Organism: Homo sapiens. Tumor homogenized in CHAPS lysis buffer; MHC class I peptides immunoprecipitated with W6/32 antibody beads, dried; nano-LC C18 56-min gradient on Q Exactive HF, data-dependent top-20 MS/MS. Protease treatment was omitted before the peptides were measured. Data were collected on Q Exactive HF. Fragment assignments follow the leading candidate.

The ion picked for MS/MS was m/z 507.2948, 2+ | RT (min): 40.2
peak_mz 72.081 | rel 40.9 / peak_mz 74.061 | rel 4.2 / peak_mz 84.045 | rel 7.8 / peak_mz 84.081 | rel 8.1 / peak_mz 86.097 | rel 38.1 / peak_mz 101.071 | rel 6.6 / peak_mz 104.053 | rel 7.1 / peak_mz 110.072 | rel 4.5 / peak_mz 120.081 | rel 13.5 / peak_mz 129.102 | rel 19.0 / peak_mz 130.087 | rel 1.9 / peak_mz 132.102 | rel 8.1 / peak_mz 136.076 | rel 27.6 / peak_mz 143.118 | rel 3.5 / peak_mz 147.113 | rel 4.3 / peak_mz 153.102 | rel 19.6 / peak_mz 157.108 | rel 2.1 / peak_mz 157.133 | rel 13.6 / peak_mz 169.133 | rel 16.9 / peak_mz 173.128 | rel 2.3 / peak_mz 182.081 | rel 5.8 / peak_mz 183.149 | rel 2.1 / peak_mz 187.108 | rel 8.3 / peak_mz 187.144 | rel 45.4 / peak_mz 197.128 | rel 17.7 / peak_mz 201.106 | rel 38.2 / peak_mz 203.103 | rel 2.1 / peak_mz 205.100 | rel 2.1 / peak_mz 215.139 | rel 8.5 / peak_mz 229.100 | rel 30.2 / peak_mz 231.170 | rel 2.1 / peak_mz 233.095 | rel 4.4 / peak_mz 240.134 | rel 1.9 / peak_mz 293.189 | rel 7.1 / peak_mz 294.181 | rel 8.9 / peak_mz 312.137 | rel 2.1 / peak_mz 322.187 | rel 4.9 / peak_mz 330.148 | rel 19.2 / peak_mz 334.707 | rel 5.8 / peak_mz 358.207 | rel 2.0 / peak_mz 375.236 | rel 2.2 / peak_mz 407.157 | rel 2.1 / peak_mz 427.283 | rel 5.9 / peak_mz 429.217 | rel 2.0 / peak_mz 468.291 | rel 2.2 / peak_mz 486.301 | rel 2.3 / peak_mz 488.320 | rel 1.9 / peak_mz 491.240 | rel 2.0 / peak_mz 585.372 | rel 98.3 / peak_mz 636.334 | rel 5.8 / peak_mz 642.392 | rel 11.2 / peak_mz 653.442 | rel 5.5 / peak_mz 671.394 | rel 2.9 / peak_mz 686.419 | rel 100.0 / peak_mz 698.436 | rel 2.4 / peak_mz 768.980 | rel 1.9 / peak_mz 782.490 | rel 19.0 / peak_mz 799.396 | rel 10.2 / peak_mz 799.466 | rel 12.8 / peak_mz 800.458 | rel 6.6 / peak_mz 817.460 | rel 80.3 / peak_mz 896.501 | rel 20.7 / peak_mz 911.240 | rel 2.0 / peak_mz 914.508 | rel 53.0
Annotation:
y3 +RTV: 375.236
y4 +L: 488.320
y5 +P: 585.372
y5++: 293.189
y6 +T: 686.419
y7 +M: 817.460
y8 +P: 914.508
b2 +VP: 197.128
b4 +MT: 429.217
b8: 896.501
y3-NH3: 358.207
y6-H2O++: 334.707
a2: 169.133
internal-PM-CO: 201.106
internal-MT-CO: 205.100
internal-PM: 229.100
internal-MT: 233.095
internal-PMT-H2O: 312.137
internal-PMT: 330.148
internal-TPLR: 468.291
V immonium: 72.081
T immonium: 74.061
L/I immonium: 86.097
M immonium: 104.053
What it could be:
#1 VPMTPLRTV (prob. 99%)
Precursor error: +1.1 ppm
Explained intensity: 65%
Cleavages seen: 7 of 8
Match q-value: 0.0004
Protein: BRCA2 and CDKN1A-interacting protein (BCCIP, Q9P287)
Protein's organism: Homo sapiens
Precursor neutral mass: 1012.575 Da
Order taken from the database: R7-T8